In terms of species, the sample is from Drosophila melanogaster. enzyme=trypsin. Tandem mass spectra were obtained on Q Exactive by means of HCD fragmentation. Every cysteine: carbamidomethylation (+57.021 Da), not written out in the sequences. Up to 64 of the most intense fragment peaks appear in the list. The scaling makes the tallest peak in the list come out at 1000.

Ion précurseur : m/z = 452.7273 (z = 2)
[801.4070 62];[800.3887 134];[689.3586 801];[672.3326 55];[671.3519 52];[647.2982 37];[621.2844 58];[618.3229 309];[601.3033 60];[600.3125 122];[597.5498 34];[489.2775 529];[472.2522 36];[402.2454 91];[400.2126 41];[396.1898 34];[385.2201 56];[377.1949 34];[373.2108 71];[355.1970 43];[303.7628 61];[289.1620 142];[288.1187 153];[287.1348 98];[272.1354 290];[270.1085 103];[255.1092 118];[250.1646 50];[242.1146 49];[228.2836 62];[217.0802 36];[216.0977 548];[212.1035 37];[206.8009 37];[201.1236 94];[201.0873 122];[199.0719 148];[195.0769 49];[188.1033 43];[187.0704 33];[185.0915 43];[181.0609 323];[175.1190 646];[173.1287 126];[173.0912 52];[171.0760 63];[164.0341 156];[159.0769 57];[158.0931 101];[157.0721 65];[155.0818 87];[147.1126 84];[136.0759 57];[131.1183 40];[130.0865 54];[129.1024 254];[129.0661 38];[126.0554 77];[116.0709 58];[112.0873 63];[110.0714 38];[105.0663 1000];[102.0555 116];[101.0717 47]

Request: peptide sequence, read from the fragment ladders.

Precursor m/z 452.7273, charge 2+, neutral mass 903.440 Da.

y ladder, read from the C-terminal end, beginning with water plus a proton (19.018):
y1 175.1190: +156.1012 = R
y2 289.1620: +114.0430 = N
y3 402.2454: +113.0834 = L/I
y4 489.2775: +87.0321 = S
y5 618.3229: +129.0454 = E
y6 689.3586: +71.0357 = A
Going from the last y ion to the whole peptide (MH+): 215.09 = possibly N + T, or Q + S (order not shown)

b ladder (N-terminus first), start = proton (1.007):
b2 216.0977: +215.0904 = possibly N + T, or Q + S (order not shown)
b3 287.1348: +71.0371 = A

The steps fix <215.0904>AESLNR, where a mass stands for residues that they leave open. L is written for L/I.

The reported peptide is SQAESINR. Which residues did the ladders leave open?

- SQ: calculated 215.091, observed 215.0904
Total: 903.441 Da calculated, 903.440 Da from the precursor.

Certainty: secure
Identified fragments:
| m/z | ion |
|---|---|
| 101.07 | imm(Q) |
| 102.06 | imm(E) |
| 112.09 | imm(R-NH3) |
| 158.09 | y1-NH3 |
| 173.09 | int. AE-CO |
| 173.13 | int. SI-CO |
| 175.12 | y1 |
| 188.10 | a2 |
| 199.07 | b2-NH3 |
| 201.09 | int. AE |
| 201.12 | int. SI |
| 216.10 | b2 |
| 217.08 | int. ES |
| 270.11 | b3-NH3 |
| 272.14 | y2-NH3 |
| 287.13 | b3 |
| 288.12 | int. AES |
| 289.16 | y2 |
| 385.22 | y3-NH3 |
| 402.25 | y3 |
| 472.25 | y4-NH3 |
| 489.28 | y4 |
| 600.31 | y5-H2O |
| 618.32 | y5 |
| 671.35 | y6-H2O |
| 672.33 | y6-NH3 |
| 689.36 | y6 |
| 800.39 | y7-NH3 |